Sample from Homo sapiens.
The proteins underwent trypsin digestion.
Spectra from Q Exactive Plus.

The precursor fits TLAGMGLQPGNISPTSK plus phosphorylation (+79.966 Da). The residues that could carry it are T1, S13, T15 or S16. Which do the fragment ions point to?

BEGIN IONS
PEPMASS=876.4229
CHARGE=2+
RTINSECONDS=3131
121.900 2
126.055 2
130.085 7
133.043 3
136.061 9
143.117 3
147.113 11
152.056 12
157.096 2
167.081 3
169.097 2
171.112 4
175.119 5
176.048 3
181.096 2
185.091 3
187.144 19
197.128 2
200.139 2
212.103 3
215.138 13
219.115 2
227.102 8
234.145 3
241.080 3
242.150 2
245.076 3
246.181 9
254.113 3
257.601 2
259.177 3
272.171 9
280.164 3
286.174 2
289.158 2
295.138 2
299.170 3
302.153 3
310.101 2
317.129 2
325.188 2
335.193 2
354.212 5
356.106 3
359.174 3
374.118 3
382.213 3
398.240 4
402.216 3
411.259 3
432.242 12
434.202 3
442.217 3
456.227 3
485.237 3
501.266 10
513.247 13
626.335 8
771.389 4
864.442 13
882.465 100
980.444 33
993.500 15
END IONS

The modified site is S13, giving TLAGMGLQPGNIS(+79.97)PTSK. Modification at S13 explains y3 at 335.193 and y4 at 432.242; modification at T15 does not. Looking at y2 at 234.145, y3 at 335.193 and y4 at 432.242, the match is with S13, not with S16. Supporting ion data: b2 at 215.138, b3 at 286.174 and y9 at 980.444. Fit: S13, not T1.

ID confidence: very high, 99%
Explained peaks: y9-H3PO4 = 882.47, y9 = 980.44, a2 = 187.14, b2 = 215.14, b6-H2O = 513.25, y4 = 432.24, y1 = 147.11, y5-H3PO4 = 501.27, b7-H2O = 626.34, y1-NH3 = 130.09, int. GL = 171.11, int. GLQ = 299.17, int. GL-CO = 143.12, int. MGL = 302.15, y2 = 234.15, b5-H2O = 456.23, int. GMGL = 359.17, b2-H2O = 197.13, int. LQ = 242.15, int. AGMG = 317.13, b4-H2O = 325.19, y3 = 335.19, b3 = 286.17